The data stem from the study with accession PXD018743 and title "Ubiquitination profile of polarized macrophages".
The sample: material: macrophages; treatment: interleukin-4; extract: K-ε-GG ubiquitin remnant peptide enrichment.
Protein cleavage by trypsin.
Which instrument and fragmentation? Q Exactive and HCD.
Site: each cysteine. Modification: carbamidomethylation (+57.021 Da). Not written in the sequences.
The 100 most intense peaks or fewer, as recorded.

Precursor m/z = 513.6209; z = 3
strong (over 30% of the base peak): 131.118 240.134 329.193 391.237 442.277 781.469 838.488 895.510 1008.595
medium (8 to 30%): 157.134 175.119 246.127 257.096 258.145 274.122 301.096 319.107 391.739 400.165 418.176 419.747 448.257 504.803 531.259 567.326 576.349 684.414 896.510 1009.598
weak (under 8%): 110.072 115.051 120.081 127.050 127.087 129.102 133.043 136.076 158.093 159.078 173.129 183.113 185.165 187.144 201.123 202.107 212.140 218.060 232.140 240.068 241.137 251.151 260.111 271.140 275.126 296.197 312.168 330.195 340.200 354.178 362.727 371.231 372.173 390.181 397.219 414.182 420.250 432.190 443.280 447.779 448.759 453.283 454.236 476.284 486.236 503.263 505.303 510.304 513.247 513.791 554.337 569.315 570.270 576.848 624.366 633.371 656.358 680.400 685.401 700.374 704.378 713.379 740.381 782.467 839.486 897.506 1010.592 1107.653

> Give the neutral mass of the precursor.
1537.841 Da; that is (m/z − 1.00728) times 3.

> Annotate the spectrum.
y1 +R (175.119); y2 +G (232.140); y3 +P (329.193); y4 +L (442.277); y5 +K(gg) (684.414); y6 +P (781.469); y6(2+) (391.237); y7 +G (838.488); y7(2+) (419.747); y8 +G (895.510); y8(2+) (448.257); y9 +L (1008.595); y9(2+) (504.803); y10 +V (1107.653); y10(2+) (554.337); y12(2+) +GT (633.371); y13(2+) +C (713.379); b2 +LC (274.122); b4 +GT (432.190); b5 +V (531.259); y1-NH3 (158.093); y3-NH3 (312.168); y12-H2O(2+) (624.366); y13-H2O(2+) (704.378); b4-H2O (414.182); b8-H2O (740.381); a2 (246.127); a5 (503.263); int. GG (115.051); int. GT (159.078); int. TV-CO (173.129); int. TV-H2O (183.113); int. TV (201.123); int. CG (218.060); int. GTV-H2O (240.134); int. GTV (258.145); int. CGT-H2O (301.096); int. CGT (319.107); int. PK(gg) (340.200); int. GTVL (371.231); int. GPK(gg) (397.219); int. CGTV (418.176); int. PK(gg)L (453.283); int. GPK(gg)L (510.304); C(cam) immonium (133.043); int. GTV-H2O M+1 (241.137); b2 M+1 (275.126); y3 M+1 (330.195); y6(2+) M+1 (391.739); y7(2+) M+1 (420.250); y4 M+1 (443.280); y8(2+) M+1 (448.759); y9(2+) M+1 (505.303); y6 M+1 (782.467); y7 M+1 (839.486); y8 M+1 (896.510); y8 M+2 (897.506); y9 M+1 (1009.598)

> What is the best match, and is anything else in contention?
LCGTVLGGPK(gg)LPGR - confident, 99%

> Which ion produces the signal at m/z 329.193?
For m/z 329.193, the assignment is y3: the last 3 residues (PGR), charge 1+.

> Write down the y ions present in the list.
y1, y2, y3, y4, y5, y6, y7, y8, y9, y10, y12 and y13.

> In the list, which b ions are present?
b2, b4 and b5.

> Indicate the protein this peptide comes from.
Cathepsin B (Ctsb, P10605), residues 58 to 71.